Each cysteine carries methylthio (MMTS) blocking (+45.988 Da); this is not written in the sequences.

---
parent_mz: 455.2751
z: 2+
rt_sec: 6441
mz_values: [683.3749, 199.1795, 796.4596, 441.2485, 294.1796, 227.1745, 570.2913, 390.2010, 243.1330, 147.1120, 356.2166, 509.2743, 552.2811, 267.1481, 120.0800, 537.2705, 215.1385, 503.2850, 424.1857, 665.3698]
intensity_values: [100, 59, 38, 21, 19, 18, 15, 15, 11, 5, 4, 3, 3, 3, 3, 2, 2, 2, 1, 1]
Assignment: IILEFFK - 0.99
Mods: none
Monoisotopic mass: 908.5371 Da
Error: -1.6 ppm
Share of listed intensity explained: 98%
Stretches of unproven order: none
Fragment ions:
y5 683.3749
a2 199.1795
y6 796.4596
y3 441.2485
y2 294.1796
b2 227.1745
y4 570.2913
int LEF 390.2010
int LE 243.1330
y1 147.1120
int ILE 356.2166
y4-H2O 552.2811
imm F 120.0800
int LEFF 537.2705
int LE-CO 215.1385
int ILEF 503.2850
int EFF 424.1857
y5-H2O 665.3698

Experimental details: Proteins were subjected to digestion with trypsin. The data come from LTQ Orbitrap Elite.